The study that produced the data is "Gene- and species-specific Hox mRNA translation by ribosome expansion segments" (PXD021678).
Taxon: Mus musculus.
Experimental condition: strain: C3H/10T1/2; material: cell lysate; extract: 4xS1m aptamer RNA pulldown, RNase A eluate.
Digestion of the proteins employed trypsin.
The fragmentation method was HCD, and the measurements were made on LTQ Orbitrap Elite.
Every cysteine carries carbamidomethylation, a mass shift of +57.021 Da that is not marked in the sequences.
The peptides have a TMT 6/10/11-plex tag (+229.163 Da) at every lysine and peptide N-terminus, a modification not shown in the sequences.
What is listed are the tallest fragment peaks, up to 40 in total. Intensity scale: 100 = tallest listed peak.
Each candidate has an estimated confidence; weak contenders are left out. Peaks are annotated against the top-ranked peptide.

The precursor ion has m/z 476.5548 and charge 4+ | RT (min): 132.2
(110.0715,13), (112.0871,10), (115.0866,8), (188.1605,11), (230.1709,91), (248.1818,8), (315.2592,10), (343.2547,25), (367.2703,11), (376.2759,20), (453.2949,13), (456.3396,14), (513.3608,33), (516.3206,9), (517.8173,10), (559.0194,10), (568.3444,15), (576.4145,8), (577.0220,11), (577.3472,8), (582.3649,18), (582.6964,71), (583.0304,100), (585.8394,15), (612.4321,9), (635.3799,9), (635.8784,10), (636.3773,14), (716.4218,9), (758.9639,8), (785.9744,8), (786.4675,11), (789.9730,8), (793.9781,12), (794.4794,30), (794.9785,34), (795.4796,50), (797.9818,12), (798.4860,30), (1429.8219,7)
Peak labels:
mz,ion
112.09,imm R-NH3
230.17,whole tag
315.26,a1+
343.25,b1+
367.27,y2++
376.28,y1+
453.29,y4++
456.34,b2+
513.36,b3+
517.82,y5++
568.34,y6++
585.84,b9++
612.43,b4+
Best hit: LLGVRTEGDKK [99%]
Molecular formula: C76[13C]12H154N19[15N]3O23
Calculated monoisotopic mass: 1902.1871 Da
Error: +1.6 ppm
Explained intensity: 34%
Backbone bonds with an ion: 9 of 10
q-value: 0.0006
Residues whose order the peaks leave open: G8-D9